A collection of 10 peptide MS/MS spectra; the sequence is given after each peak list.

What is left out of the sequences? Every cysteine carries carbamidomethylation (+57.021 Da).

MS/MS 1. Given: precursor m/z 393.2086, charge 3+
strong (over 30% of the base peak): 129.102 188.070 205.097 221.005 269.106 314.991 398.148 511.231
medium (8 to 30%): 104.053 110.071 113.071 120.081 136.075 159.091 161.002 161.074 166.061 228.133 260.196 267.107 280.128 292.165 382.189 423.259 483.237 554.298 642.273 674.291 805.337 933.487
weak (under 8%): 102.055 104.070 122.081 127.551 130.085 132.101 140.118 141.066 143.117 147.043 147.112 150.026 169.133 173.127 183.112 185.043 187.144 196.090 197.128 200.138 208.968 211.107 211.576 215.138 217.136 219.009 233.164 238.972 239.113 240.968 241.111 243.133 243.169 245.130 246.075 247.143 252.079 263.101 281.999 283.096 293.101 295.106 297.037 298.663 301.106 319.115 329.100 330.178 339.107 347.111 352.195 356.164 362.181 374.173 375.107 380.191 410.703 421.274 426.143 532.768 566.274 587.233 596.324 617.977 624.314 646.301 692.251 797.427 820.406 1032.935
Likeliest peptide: IMHEIMYKL
How sure: 99%
Other contenders: n/a
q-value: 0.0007
Annotation:
b4: 511.231
y2: 260.196
y7: 933.487
imm Y: 136.075
imm H: 110.071
b3: 382.189
y3: 423.259
y4: 554.298
imm M: 104.053
a4: 483.237
y1: 132.101
y2-17: 243.169
a2: 217.136
b5: 624.314
y8^2+: 532.768
a5: 596.324
b2: 245.130
imm E: 102.055

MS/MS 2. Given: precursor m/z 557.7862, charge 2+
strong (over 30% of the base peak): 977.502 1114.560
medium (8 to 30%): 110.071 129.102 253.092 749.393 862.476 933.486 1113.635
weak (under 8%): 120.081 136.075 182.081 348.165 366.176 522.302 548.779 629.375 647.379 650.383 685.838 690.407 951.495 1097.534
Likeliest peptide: HDIPRVSQY
How sure: 98%
Other contenders: n/a
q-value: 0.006
Annotation:
precursor: 1114.560
y8: 977.502
y6: 749.393
y7: 862.476
b2: 253.092
imm H: 110.071
b8: 933.486
b3: 366.176
imm Y: 136.075
b3-18: 348.165
y1: 182.081
precursor-18^2+: 548.779

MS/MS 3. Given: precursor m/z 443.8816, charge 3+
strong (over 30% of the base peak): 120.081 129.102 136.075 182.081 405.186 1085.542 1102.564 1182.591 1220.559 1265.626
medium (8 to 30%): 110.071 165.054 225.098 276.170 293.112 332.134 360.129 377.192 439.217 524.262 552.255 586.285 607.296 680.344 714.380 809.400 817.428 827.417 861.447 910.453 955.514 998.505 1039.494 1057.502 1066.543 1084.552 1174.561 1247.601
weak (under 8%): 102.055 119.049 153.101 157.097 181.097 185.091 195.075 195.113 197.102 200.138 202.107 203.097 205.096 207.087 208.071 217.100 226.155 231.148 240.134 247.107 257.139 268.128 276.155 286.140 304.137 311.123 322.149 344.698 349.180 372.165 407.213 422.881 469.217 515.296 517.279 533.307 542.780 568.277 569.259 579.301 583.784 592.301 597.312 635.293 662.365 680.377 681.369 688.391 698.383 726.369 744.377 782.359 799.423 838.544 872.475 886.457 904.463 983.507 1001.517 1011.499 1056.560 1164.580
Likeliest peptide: M[Oxidation]PSHFKFKEY
How sure: 99%
Other contenders: n/a
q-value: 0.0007
Annotation:
imm Y: 136.075
y8: 1085.542
b4-64: 405.186
imm F: 120.081
y9: 1182.591
y1: 182.081
y4: 586.285
y7: 998.505
y5: 714.380
y6: 861.447
y2-18: 293.112
b7-64: 827.417
imm H: 110.071
y3: 439.217
b9-64: 1084.552
b8-64: 955.514
b5-64: 552.255
int. KFKE: 533.307
int. PSH: 322.149
y9-18: 1164.580
b2-64: 181.097
b3-64: 268.128
y4-18: 568.277
int. SHF: 372.165
int. PSHF: 469.217
y4-17: 569.259
y2: 311.123
imm E: 102.055
y5-17^2+: 349.180
int. PSHFKF: 744.377
int. PSH-18: 304.137
int. PSHFK: 597.312
a2: 217.100

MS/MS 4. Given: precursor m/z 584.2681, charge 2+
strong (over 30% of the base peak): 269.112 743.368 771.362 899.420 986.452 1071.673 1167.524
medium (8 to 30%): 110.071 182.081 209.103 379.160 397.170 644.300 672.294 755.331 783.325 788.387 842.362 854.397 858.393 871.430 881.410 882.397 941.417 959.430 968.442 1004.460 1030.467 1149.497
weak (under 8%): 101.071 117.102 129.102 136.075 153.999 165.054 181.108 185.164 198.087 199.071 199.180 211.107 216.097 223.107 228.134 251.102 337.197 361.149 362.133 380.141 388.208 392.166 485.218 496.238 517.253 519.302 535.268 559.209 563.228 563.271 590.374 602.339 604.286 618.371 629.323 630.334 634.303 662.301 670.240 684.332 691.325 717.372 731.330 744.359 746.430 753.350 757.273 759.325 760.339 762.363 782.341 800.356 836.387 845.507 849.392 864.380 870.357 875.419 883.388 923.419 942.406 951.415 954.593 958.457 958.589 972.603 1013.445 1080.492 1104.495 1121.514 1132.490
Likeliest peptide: HMQLFQNSY
How sure: 85%
Other contenders: another sequence or form, probability 15%
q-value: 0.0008
Annotation:
precursor: 1167.524
b7: 899.420
y6: 771.362
b8: 986.452
y1: 182.081
b8-18: 968.442
b7-18: 881.410
b3-18: 379.160
b7-17: 882.397
imm H: 110.071
y8: 1030.467
a7: 871.430
b3: 397.170
imm Y: 136.075
a8: 958.457
y6-18: 753.350
b3-17: 380.141
y2-18: 251.102
b8-17^2+: 485.218
imm Q: 101.071
y8-17: 1013.445

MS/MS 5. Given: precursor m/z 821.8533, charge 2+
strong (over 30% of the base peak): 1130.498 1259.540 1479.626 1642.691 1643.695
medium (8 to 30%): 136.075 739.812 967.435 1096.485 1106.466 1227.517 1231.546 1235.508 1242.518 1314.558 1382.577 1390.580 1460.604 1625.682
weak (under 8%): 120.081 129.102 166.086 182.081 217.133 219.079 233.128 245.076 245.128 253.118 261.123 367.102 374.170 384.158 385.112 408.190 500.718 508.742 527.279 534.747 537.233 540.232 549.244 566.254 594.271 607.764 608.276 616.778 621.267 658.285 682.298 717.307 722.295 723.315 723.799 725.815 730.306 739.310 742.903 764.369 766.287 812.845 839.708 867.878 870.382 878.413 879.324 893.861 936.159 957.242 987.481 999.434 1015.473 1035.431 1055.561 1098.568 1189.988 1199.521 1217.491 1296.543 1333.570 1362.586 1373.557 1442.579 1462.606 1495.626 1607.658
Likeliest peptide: YPFEARNHDEMSF
How sure: 99%
Other contenders: n/a
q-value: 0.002
Annotation:
precursor isotope: 1643.695
b10: 1259.540
precursor: 1642.691
y12: 1479.626
b9: 1130.498
b11: 1390.580
y11: 1382.577
y9: 1106.466
y10: 1235.508
a10: 1231.546
imm Y: 136.075
b10-17: 1242.518
a2: 233.128
b2: 261.123
b8: 1015.473
b12^2+: 739.310
y2: 253.118
a11: 1362.586
y10-18: 1217.491
b11-17: 1373.557
b12-18^2+: 730.306
a8: 987.481
y12-17: 1462.606
imm F: 120.081
y8: 1035.431
b7: 878.413
precursor-18^2+: 812.845
b4: 537.233
b10-18^2+: 621.267
y1: 166.086
int. PF-28: 217.133
int. PF: 245.128
b3: 408.190
b6: 764.369
b5: 608.276
int. DE: 245.076
int. PFE: 374.170
int. MS: 219.079
y3: 384.158
y7: 879.324

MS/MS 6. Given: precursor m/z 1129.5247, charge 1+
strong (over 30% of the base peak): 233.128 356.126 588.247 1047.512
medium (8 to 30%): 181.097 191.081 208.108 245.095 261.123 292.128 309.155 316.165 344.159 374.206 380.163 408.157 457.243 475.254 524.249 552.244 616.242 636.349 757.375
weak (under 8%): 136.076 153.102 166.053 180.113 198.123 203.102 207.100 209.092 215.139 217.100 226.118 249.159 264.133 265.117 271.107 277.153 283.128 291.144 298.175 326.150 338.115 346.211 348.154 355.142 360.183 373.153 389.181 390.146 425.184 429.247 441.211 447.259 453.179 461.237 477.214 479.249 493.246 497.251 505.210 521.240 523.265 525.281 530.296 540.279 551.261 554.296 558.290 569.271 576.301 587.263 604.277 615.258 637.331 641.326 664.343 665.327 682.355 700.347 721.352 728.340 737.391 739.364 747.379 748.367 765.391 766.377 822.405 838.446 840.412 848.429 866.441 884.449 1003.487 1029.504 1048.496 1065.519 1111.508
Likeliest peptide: QPM[Oxidation]PYLTTY
How sure: 90%
Other contenders: n/a
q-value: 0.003
Annotation:
b5-17: 616.242
y6: 757.375
b3-64: 309.155
b4-17: 453.179
b8-64: 884.449
y7-64: 840.412
b3: 373.153
b2: 226.118
y2: 283.128
precursor-64: 1065.519
precursor-18: 1111.508
imm Y: 136.076
b5-18: 615.258
y6-18: 739.364
a2: 198.123
y4-18: 479.249
b6-18: 728.340
b5-64: 569.271
y2-18: 265.117
b6-64: 682.355

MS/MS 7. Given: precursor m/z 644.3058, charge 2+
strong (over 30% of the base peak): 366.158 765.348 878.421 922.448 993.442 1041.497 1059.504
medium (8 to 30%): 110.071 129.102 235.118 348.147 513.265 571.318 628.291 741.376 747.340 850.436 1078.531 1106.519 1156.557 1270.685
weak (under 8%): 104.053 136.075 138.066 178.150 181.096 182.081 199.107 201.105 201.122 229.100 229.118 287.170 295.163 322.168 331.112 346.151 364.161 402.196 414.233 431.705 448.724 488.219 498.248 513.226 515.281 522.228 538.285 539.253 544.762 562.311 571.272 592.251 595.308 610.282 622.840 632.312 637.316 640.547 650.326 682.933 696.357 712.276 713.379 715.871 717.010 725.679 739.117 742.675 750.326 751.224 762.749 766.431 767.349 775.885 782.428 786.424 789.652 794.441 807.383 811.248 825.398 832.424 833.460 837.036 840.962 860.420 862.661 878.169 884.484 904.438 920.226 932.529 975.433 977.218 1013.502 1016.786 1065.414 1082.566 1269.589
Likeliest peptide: MPHPETGKDLY
How sure: 99%
Other contenders: n/a
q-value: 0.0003
Annotation:
y9: 1059.504
y8: 922.448
b8: 878.421
b9: 993.442
y9-18: 1041.497
b3: 366.158
imm H: 110.071
b10: 1106.519
int. PH: 235.118
a10: 1078.531
int. PETGKD: 628.291
y10: 1156.557
int. PETGK: 513.265
b3-18: 348.147
y6: 696.357
b8-18: 860.420
int. DL-28: 201.122
y2: 295.163
y7: 825.398
y1: 182.081
y8-18: 904.438
b9-18: 975.433
a2: 201.105
int. DL: 229.118
imm M: 104.053
y5: 595.308
imm Y: 136.075
b9-18^2+: 488.219
b10-18^2+: 544.762
b7: 750.326
int. GKDL: 414.233
b2: 229.100
b5: 592.251
y7-18: 807.383
y4: 538.285
int. TGKD: 402.196
int. HPE: 364.161
int. TGK: 287.170
int. HPE-18: 346.151

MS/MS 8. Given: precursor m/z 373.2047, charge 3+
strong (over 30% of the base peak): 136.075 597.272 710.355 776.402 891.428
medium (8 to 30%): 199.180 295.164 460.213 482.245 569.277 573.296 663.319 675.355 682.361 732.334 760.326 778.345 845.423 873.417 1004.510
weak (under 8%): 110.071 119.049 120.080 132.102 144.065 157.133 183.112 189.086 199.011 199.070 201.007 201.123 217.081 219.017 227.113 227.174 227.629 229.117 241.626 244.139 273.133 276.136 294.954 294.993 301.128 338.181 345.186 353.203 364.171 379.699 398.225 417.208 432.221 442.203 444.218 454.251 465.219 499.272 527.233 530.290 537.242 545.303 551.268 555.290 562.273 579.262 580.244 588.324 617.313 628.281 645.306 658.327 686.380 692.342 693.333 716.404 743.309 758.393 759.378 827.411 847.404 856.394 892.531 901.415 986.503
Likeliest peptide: LIDTSRHYL
How sure: 90%
Other contenders: LLDTSRHYL, probability 5%
Annotation for the first candidate:
y7: 891.428
imm Y: 136.075
y6: 776.402
y5: 675.355
int. DTSR: 460.213
a2: 199.180
y7-18: 873.417
y8: 1004.510
y2: 295.164
int. TSRH: 482.245
int. ID: 229.117
int. ID-28: 201.123
imm H: 110.071
y3: 432.221
int. TSR: 345.186
int. TS: 189.086
y4: 588.324
y1: 132.102
b8: 986.503
int. HY: 301.128
y6-17: 759.378
b2: 227.174
int. DT: 217.081
y6-18^2+: 379.699
y6-18: 758.393
y5^2+: 338.181
int. HY-28: 273.133
b6: 686.380
y5-17: 658.327
int. SR: 244.139
int. DT-18: 199.070

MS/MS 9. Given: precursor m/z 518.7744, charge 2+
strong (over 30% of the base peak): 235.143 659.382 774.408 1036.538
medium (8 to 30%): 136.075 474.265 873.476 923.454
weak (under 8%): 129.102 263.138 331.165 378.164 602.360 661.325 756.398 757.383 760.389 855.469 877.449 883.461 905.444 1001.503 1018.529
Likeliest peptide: YVDGKGREL
How sure: 99%
Other contenders: n/a
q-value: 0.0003
Annotation:
y7: 774.408
precursor: 1036.538
y6: 659.382
a2: 235.143
y8: 873.476
imm Y: 136.075
y4: 474.265
b2: 263.138
y7-18: 756.398
b3: 378.164
y5: 602.360
y7-17: 757.383
b8: 905.444
y8-18: 855.469
a8: 877.449

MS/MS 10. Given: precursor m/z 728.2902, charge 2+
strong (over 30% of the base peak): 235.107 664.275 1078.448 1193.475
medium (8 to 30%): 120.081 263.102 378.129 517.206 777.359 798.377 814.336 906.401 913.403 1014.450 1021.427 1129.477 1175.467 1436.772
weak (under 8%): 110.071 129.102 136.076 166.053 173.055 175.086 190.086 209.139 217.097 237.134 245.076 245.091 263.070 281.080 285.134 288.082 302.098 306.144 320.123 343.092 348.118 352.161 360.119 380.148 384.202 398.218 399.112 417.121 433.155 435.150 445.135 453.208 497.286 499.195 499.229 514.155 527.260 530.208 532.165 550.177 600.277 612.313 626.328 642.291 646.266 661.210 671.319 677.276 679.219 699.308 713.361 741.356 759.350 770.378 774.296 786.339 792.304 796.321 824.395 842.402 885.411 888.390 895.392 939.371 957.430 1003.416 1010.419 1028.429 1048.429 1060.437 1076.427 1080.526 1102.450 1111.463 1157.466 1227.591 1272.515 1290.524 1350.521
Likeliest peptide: DFDGDEIFHVDM[Oxidation]
How sure: 99%
Other contenders: n/a
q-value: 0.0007
Annotation:
a2: 235.107
y10: 1193.475
y9: 1078.448
y5: 664.275
b2: 263.102
y4: 517.206
y10-64: 1129.477
y6: 777.359
y7: 906.401
y10-18: 1175.467
y8: 1021.427
imm F: 120.081
b3: 378.129
y9-64: 1014.450
y1: 166.053
y7-18: 888.390
y2: 281.080
b11: 1290.524
int. FH: 285.134
int. FHV: 384.202
b6: 679.219
b9: 1076.427
int. DGD: 288.082
y4-64: 453.208
y9-18: 1060.437
b5: 550.177
int. HV: 237.134
int. DGDE: 417.121
y5-64: 600.277
y3: 380.148
b4: 435.150
int. IFH: 398.218
int. FHVD: 499.229
y7-64: 842.402
y8-64: 957.430
int. EIFH: 527.260
y6-64: 713.361
b6-18: 661.210
int. HVD: 352.161
int. IFHV: 497.286
y5-18: 646.266
b5-18: 532.165
b3-18: 360.119
imm H: 110.071
b2-18: 245.091
b7: 792.304
int. DG: 173.055
int. DE: 245.076
y4-18: 499.195
y8-18: 1003.416
int. GDE: 302.098
b7-18: 774.296
a9: 1048.429
int. FDG: 320.123
y6-18: 759.350
b8: 939.371
y2-18: 263.070
int. HV-28: 209.139
b11-18: 1272.515

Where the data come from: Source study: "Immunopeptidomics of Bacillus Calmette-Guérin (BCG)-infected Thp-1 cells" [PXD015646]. The study looks for mycobacterial peptides presented by HLA molecules on THP-1 macrophages infected with BCG, to find new tuberculosis vaccine antigens. HLA class I (W6/32) peptides were eluted from infected cells under several conditions (live or heat-killed BCG, with or without IFN-gamma plus anti-IL10, harvested at 1 or 7 days). Each sample was split into two HPLC fraction pools. PMA-differentiated THP-1 cells infected with BCG-GFP; lysis, immunoprecipitation with W6/32 (HLA class I), acid elution, RP-HPLC cleanup into two pooled fractions (odd/even); nanoLC-MS/MS on Orbitrap Fusion Lumos, HCD, searched with no enzyme specificity. Enzyme field: none; sample not digested. These spectra were measured on Orbitrap Fusion Lumos.